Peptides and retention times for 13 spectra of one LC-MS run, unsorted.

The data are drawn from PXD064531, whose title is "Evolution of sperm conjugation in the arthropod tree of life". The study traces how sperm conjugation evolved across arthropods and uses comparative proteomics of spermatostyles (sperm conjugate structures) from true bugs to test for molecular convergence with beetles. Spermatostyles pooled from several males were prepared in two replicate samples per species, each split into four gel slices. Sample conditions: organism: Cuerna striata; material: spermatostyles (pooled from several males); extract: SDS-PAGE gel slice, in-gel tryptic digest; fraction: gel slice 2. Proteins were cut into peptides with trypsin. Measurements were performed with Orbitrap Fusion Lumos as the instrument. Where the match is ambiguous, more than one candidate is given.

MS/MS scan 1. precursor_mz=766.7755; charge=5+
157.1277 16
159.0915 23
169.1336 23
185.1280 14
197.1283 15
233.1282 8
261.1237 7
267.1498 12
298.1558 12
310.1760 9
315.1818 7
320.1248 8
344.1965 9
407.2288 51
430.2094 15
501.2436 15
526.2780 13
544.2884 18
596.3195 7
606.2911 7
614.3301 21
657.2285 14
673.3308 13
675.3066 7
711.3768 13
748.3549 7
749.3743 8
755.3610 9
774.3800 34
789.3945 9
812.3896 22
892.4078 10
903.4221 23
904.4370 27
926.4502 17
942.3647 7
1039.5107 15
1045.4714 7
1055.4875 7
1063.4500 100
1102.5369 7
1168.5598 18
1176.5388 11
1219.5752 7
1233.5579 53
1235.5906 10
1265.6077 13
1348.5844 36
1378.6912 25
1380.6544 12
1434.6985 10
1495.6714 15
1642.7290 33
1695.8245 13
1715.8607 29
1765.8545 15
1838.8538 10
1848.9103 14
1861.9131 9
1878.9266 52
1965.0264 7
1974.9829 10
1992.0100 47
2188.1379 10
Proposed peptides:
1) IAWKDPIENLNFHHYLPVFFDGLC(+57.02)ETEHPYK (prob. 0.99)
Peak annotations: immonium W = 159.09; internal PV-CO = 169.13; b2 = 185.13; internal PV = 197.13; internal PY-CO = 233.13; internal PY = 261.12; y2 = 310.18; internal WK = 315.18; internal FDG = 320.12; internal PVF = 344.20; y3 = 407.23; internal WKD = 430.21; internal AWKD = 501.24; y4-H2O = 526.28; y4 = 544.29; b5-H2O = 596.32; internal PVFFD = 606.29; b5 = 614.33; y5 = 673.33; b6 = 711.38; y6 = 774.38; y7 = 903.42; y8 = 1063.45; y9 = 1176.54; y10 = 1233.56; y11 = 1348.58; y13 = 1642.73; b14 = 1715.86; y15 = 1838.85; b15-NH3 = 1861.91; b15 = 1878.93; b16-NH3 = 1974.98; b16 = 1992.01; b18 = 2188.14
RT: 110.7 min

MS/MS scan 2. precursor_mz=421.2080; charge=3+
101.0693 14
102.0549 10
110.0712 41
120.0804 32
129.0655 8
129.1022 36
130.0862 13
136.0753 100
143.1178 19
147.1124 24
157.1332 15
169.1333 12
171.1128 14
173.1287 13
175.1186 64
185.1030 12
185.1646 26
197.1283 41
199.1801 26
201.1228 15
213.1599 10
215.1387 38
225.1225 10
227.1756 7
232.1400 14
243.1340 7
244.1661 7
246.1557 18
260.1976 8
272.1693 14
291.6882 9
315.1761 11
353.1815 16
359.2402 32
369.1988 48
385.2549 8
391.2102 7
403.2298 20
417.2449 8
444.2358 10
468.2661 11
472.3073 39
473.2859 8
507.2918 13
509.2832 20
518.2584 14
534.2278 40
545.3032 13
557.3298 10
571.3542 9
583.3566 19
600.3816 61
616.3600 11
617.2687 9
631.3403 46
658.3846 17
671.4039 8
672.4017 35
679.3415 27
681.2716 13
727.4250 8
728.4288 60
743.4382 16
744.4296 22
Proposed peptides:
1) (-17.03)-QGIHDM(+15.99)LVHGR (prob. 0.98)
Peak annotations: immonium Q = 101.07; immonium H = 110.07; y1 = 175.12; y3²⁺ = 185.10; y2 = 232.14; y3 = 369.20; y4 = 468.27; b5 = 534.23; b6-CH4SO = 617.27; b6 = 681.27
RT: 58.9 min

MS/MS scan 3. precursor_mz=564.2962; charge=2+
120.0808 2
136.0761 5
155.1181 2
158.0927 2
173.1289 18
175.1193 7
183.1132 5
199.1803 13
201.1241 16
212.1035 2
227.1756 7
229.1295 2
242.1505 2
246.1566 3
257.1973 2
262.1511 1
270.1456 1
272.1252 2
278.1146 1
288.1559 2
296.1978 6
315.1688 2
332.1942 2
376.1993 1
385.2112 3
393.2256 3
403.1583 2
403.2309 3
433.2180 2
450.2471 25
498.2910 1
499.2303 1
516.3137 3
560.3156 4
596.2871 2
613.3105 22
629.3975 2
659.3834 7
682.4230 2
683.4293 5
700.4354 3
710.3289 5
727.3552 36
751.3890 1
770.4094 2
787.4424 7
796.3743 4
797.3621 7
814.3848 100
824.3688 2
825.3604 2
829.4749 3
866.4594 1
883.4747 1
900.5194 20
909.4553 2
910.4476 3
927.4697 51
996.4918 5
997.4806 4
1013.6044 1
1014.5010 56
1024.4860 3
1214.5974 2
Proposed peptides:
1) LSLSNYGFAR (prob. 0.99)
Peak annotations: immonium F = 120.08; immonium Y = 136.08; y1-NH3 = 158.09; a2 = 173.13; y1 = 175.12; b2-H2O = 183.11; b2 = 201.12; y2-NH3 = 229.13; y2 = 246.16; internal SLS-H2O = 270.15; internal NY = 278.11; internal SLS = 288.16; b3-H2O = 296.20; internal LSN = 315.17; y3-NH3 = 376.20; y3 = 393.23; y4-NH3 = 433.22; y4 = 450.25; y5-NH3 = 596.29; y5 = 613.31; y6-NH3 = 710.33; y6 = 727.36; y7-H2O = 796.37; y7-NH3 = 797.36; y7 = 814.38; y8-H2O = 909.46; y8-NH3 = 910.45; y8 = 927.47; y9-H2O = 996.49; y9-NH3 = 997.48; y9 = 1014.50
RT: 73.8 min

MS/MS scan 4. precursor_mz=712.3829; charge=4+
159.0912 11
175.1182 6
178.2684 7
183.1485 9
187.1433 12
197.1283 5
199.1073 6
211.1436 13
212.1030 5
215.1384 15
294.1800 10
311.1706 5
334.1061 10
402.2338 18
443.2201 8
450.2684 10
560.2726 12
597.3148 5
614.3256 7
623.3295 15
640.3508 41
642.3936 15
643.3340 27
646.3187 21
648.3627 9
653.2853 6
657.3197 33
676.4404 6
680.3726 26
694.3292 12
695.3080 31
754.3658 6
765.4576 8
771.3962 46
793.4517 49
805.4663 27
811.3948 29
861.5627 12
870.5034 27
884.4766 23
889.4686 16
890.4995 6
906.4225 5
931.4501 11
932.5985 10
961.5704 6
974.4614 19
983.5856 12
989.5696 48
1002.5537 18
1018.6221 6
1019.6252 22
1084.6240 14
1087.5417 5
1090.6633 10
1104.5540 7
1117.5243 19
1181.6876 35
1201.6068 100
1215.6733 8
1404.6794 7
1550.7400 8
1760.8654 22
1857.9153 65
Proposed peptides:
1) LTAISHGLPVPPLFSDPGYLQSLHMR (prob. 0.99)
Peak annotations: y1 = 175.12; internal LP-CO = 183.15; a2 = 187.14; b2-H2O = 197.13; internal LP = 211.14; b2 = 215.14; internal PVP = 294.18; y3 = 443.22; internal PLFSD = 560.27; y5 = 643.33; internal PGYLQS = 646.32; internal PPLFSD = 657.32; b7 = 680.37; y6-NH3 = 754.37; a8 = 765.46; y6 = 771.40; b8 = 793.45; y7 = 884.48; b9 = 890.50; b10 = 989.57; y9-NH3 = 1087.54; y9 = 1104.55; y10 = 1201.61; y13 = 1550.74; y15 = 1760.87; y16 = 1857.92
RT: 105.8 min

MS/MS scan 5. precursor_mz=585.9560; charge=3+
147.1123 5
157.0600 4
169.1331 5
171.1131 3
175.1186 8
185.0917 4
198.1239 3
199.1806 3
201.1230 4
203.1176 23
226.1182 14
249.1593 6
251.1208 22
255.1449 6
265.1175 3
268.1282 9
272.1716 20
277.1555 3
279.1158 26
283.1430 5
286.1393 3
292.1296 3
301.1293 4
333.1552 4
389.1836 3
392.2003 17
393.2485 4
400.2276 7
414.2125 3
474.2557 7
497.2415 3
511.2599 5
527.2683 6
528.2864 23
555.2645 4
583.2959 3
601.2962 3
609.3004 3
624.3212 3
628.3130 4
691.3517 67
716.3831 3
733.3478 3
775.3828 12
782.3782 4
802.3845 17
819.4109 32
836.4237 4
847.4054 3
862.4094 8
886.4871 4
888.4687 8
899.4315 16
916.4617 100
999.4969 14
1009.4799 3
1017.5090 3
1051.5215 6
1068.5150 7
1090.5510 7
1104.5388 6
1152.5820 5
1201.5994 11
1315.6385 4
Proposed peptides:
1) FMLYPSTPQYQQPR (prob. 0.99)
Peak annotations: y1 = 175.12; internal PS = 185.09; internal PQ-CO = 198.12; internal PQ = 226.12; internal LY-CO = 249.16; a2 = 251.12; y2-NH3 = 255.14; internal PST-H2O = 268.13; y2 = 272.17; internal LY = 277.16; b2 = 279.12; internal PST = 286.14; internal QY = 292.13; internal PQY = 389.18; b3 = 392.20; y3 = 400.23; y4-NH3 = 511.26; a4 = 527.27; y4 = 528.29; b4 = 555.26; y10²⁺ = 601.30; y5 = 691.35; y6-NH3 = 802.38; y6 = 819.41; y7-NH3 = 899.43; y7 = 916.46; y8-H2O = 999.50; y8 = 1017.51; y9 = 1104.54; y10 = 1201.60
RT: 78.2 min

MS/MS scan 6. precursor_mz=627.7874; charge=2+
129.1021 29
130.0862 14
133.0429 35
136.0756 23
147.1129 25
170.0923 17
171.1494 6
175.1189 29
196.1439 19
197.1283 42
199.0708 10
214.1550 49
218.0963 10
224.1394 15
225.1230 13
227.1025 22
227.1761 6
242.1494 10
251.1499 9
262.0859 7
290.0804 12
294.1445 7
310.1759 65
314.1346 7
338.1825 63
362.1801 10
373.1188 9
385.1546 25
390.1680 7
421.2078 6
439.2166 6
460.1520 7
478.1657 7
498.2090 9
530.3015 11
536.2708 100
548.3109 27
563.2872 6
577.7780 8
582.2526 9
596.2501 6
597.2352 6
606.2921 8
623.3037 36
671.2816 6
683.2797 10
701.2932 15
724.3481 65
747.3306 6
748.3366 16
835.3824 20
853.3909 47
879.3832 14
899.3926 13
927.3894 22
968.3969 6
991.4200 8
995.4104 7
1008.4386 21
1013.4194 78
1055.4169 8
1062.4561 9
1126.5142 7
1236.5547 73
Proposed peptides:
1) QLC(+57.02)ETSPEYK (prob. 0.99)
Peak annotations: y1-H2O = 129.10; y1-NH3 = 130.09; immonium C(cam) = 133.04; immonium Y = 136.08; y1 = 147.11; a2 = 214.16; b2-H2O = 224.14; b2-NH3 = 225.12; internal PE = 227.10; b2 = 242.15; internal C(+57.02)E-CO = 262.09; internal C(+57.02)E = 290.08; y2 = 310.18; internal SPE = 314.13; b3-NH3 = 385.15; internal PEY = 390.17; y3-H2O = 421.21; y3 = 439.22; y8-H2O²⁺ = 498.21; y4 = 536.27; y5 = 623.30; b6-H2O = 701.29; y6 = 724.35; y7-H2O = 835.38; y7 = 853.39; b8-H2O = 927.39; y8-H2O = 995.41; y8 = 1013.42; y9 = 1126.51
RT: 40.4 min

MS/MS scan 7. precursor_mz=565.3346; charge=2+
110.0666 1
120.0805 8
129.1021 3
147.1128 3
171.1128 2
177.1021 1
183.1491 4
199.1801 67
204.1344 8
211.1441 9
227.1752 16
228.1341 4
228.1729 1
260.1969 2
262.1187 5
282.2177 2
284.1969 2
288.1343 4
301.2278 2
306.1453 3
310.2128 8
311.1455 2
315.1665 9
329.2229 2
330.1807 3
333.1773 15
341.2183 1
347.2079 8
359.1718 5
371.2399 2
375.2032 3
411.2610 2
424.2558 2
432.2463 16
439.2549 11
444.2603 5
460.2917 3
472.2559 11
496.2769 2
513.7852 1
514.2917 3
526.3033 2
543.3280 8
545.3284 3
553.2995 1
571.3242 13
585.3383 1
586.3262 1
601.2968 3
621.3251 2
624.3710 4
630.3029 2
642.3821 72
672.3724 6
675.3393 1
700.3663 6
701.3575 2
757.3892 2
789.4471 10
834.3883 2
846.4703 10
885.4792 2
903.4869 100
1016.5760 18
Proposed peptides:
1) LLGGFPLVEGK (prob. 0.99)
Peak annotations: immonium F = 120.08; y1-H2O = 129.10; y1 = 147.11; internal LG = 171.11; internal PL-CO = 183.15; a2 = 199.18; y2 = 204.13; internal PL = 211.14; b2 = 227.18; internal LGG = 228.13; internal GGF = 262.12; b3 = 284.20; internal PLV = 310.21; y3-H2O = 315.17; y3 = 333.18; b4 = 341.22; internal GGFP = 359.17; internal LGGF = 375.20; y4 = 432.25; internal PLVE = 439.25; internal PLVEG = 496.28; y5 = 545.33; b6 = 585.34; y6-H2O = 624.37; y6 = 642.38; y7 = 789.45; y8 = 846.47; y9-H2O = 885.48; y9 = 903.49; y10 = 1016.58
RT: 86.8 min

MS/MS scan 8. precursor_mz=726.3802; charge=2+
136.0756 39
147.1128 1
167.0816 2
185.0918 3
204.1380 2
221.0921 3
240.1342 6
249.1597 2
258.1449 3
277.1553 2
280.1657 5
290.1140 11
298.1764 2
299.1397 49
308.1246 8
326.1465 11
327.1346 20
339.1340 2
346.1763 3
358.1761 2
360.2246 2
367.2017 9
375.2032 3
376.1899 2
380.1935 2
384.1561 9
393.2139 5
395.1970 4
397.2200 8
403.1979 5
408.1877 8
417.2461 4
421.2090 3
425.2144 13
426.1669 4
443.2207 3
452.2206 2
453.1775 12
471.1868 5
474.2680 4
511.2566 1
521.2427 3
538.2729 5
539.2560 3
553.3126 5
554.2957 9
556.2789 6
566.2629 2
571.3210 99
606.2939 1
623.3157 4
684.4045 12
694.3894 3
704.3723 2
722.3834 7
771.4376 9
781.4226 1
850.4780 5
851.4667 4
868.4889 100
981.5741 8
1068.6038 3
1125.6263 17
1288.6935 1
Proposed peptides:
1) YYGSLPSLPGGNVK (prob. 0.99)
Peak annotations: immonium Y = 136.08; y1 = 147.11; internal PS-H2O = 167.08; internal PS = 185.09; internal YG = 221.09; internal GSL-H2O = 240.13; internal GSL = 258.14; internal SLP-H2O = 280.17; internal YGS-H2O = 290.11; internal SLP = 298.18; a2 = 299.14; internal YGS = 308.12; internal PGGN = 326.15; b2 = 327.13; y3 = 360.22; b3 = 384.16; y4 = 417.25; internal YGSL = 421.21; internal PGGNV = 425.21; b4-H2O = 453.18; b4 = 471.19; y5 = 474.27; y6-NH3 = 554.30; b5-H2O = 566.26; y6 = 571.32; y7 = 684.40; y8 = 771.44; y9-H2O = 850.48; y9-NH3 = 851.47; y9 = 868.49; y10 = 981.57; y11 = 1068.60; y12 = 1125.63; y13 = 1288.69
RT: 74.4 min

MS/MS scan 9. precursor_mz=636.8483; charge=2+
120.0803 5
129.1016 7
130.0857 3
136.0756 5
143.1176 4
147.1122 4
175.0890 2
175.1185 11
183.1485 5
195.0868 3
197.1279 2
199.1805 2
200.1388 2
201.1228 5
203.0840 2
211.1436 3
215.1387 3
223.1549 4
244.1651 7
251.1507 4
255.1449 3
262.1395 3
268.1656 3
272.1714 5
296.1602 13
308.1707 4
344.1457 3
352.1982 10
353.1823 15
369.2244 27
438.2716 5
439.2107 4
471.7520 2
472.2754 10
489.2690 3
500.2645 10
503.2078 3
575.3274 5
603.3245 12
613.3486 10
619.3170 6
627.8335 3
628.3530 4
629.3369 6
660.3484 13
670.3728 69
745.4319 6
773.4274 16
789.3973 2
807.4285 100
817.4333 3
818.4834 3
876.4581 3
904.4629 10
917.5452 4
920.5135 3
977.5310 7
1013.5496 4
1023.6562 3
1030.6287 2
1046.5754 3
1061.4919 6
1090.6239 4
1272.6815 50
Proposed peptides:
1) (-17.03)-QALGIHGLMPPR (prob. 0.99)
Peak annotations: y1 = 175.12; internal HG = 195.09; internal IH-CO = 223.15; internal IH = 251.15; y2-NH3 = 255.14; a3 = 268.17; y2 = 272.17; b3 = 296.16; internal GIH = 308.17; y3-NH3 = 352.20; b4 = 353.18; y3 = 369.22; internal HGLM = 439.21; y9²⁺ = 489.27; y4 = 500.26; a6 = 575.33; b6 = 603.32; y5 = 613.35; b7 = 660.35; y6 = 670.37; a8 = 745.43; b8 = 773.43; y7 = 807.43; b9 = 904.46; y8 = 920.51; y9 = 977.53; y10 = 1090.62; parent = 1272.68
RT: 81.7 min

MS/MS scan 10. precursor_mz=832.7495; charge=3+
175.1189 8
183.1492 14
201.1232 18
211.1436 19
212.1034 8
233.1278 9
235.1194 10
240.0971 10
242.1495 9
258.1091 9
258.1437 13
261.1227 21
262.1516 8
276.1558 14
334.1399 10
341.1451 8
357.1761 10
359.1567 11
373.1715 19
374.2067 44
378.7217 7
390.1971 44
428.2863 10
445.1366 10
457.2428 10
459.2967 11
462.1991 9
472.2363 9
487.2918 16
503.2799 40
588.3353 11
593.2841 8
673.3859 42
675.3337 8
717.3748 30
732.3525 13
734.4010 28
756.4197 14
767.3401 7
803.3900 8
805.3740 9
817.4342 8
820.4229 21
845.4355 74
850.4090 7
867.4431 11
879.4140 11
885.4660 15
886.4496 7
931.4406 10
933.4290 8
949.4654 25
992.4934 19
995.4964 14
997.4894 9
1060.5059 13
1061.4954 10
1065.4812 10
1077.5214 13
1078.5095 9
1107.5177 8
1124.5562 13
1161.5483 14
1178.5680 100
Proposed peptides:
1) LPYITEQFADLQQEM(+15.99)GLLNEK (prob. 0.99)
Peak annotations: a2 = 183.15; b2 = 211.14; internal PY-CO = 233.13; internal EQ-H2O = 240.10; internal LQ = 242.15; internal EQ = 258.11; y2-H2O = 258.14; internal PY = 261.12; y2 = 276.16; internal FAD = 334.14; internal TEQ-H2O = 341.15; internal DLQ = 357.18; internal TEQ = 359.16; y3-NH3 = 373.17; b3 = 374.21; y3 = 390.20; a4 = 459.30; internal QFAD = 462.20; internal ITEQ = 472.24; b4 = 487.29; y4 = 503.28; b5 = 588.34; y6 = 673.39; b6 = 717.37; internal PYITEQ = 732.35; y7-CH4SO = 756.42; y7-NH3 = 803.39; y7 = 820.42; b7 = 845.44; y8-CH4SO = 885.47; y8-H2O = 931.44; y8 = 949.47; b8 = 992.49; y9-NH3 = 1060.51; y9 = 1077.52; b10-NH3 = 1161.55; b10 = 1178.57
RT: 104.0 min

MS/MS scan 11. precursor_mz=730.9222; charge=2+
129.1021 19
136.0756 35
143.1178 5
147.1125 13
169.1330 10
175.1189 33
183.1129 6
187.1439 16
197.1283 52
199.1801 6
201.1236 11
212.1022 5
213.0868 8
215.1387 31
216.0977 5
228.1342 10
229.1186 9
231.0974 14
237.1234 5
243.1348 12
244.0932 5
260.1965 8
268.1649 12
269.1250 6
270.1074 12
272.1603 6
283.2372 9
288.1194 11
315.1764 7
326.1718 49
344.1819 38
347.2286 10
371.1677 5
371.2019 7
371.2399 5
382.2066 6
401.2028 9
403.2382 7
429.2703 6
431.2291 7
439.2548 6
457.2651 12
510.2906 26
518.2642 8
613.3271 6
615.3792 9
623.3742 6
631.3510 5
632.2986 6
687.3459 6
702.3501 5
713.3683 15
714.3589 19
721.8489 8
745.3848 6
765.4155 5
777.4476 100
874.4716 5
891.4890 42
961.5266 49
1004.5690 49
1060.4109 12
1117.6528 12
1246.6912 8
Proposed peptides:
1) LTEIINPGIYSLK (prob. 0.99)
Peak annotations: y1-H2O = 129.10; immonium Y = 136.08; y1 = 147.11; internal SL-H2O = 183.11; a2 = 187.14; b2-H2O = 197.13; internal SL = 201.12; internal NP = 212.10; internal TE-H2O = 213.09; b2 = 215.14; internal IN = 228.13; internal TE = 231.10; internal EI = 243.13; y2 = 260.20; internal PGI = 268.16; internal NPG = 269.13; b3-H2O = 326.17; b3 = 344.18; y3 = 347.23; internal INPG = 382.21; a4 = 429.27; internal PGIY = 431.23; b4-H2O = 439.25; b4 = 457.27; y4 = 510.29; y5 = 623.37; y7 = 777.45; y8-NH3 = 874.47; y8 = 891.49; y9 = 1004.57; y10 = 1117.65; y11 = 1246.69
Likely interfering peptide: ASELVPVFETAGIK, 2+, precursor 730.90. Ions: b3 = 288.12; b4 = 401.20; y7 = 765.42; y9 = 961.53
RT: 87.7 min

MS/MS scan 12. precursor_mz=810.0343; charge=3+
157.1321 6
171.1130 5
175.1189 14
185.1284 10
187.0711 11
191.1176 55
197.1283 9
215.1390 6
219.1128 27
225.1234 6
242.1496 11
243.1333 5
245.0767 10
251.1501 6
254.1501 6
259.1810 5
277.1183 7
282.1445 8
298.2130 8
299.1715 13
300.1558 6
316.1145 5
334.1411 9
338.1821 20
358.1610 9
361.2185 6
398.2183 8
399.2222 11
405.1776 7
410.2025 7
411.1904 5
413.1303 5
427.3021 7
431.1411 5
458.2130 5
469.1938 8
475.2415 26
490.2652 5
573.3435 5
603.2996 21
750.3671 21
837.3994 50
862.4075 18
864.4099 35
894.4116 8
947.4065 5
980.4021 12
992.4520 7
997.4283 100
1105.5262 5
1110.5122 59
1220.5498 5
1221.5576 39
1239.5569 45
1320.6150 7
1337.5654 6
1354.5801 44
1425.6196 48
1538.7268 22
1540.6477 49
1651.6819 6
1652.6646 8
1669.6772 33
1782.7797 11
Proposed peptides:
1) AFEGLQLEDADELC(+57.02)SFQHYR (prob. 0.99)
Peak annotations: internal GL = 171.11; y1 = 175.12; internal EG = 187.07; a2 = 191.12; internal LE-CO = 215.14; b2 = 219.11; internal LE-H2O = 225.12; internal LQ = 242.15; internal LE = 243.13; internal ED = 245.08; internal FE = 277.12; internal EGL-H2O = 282.14; internal GLQ = 299.17; internal EGL = 300.16; internal EDA = 316.11; internal FEG = 334.14; y2 = 338.18; internal LED = 358.16; b4 = 405.18; y6-H2O²⁺ = 410.20; internal EDAD = 431.14; y3-NH3 = 458.21; y3 = 475.24; y4 = 603.30; y5 = 750.37; y6 = 837.40; y15-NH3²⁺ = 947.41; y7-NH3 = 980.40; y7 = 997.43; y8 = 1110.51; y9 = 1239.56; y10-NH3 = 1337.57; y10 = 1354.58; y11 = 1425.62; y12 = 1540.65; y13-H2O = 1651.68; y13-NH3 = 1652.66; y13 = 1669.68; y14 = 1782.78
RT: 92.1 min

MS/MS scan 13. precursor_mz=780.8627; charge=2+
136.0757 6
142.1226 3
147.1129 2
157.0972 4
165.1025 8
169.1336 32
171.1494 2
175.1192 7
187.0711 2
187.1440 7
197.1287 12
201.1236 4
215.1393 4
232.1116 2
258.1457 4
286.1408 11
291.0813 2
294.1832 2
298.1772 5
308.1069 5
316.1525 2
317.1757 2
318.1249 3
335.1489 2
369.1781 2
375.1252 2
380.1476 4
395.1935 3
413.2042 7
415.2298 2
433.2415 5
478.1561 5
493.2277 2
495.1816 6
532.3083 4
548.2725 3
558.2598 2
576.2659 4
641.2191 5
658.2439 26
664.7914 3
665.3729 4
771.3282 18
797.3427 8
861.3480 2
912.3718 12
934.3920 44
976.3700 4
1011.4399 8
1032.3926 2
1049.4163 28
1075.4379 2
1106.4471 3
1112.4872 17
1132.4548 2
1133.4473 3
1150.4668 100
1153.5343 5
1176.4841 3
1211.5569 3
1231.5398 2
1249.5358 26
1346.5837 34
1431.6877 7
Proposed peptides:
1) LTPVTDYIYC(+57.02)C(+57.02)R (prob. 0.99)
Peak annotations: immonium Y = 136.08; y1 = 175.12; a2 = 187.14; b2-H2O = 197.13; internal VT = 201.12; b2 = 215.14; b3-H2O = 294.18; internal TPV = 298.18; internal VTD = 316.15; y2-NH3 = 318.12; y2 = 335.15; internal TDY = 380.15; internal PVTD = 413.20; y3-NH3 = 478.16; internal TDYI = 493.23; y3 = 495.18; internal PVTDY = 576.27; y4-NH3 = 641.22; y4 = 658.24; y10-H2O²⁺ = 664.79; y5 = 771.33; y6 = 934.39; y7-NH3 = 1032.39; y7 = 1049.42; y8-H2O = 1132.45; y8-NH3 = 1133.45; y8 = 1150.47; y9 = 1249.54; y10 = 1346.58
RT: 78.2 min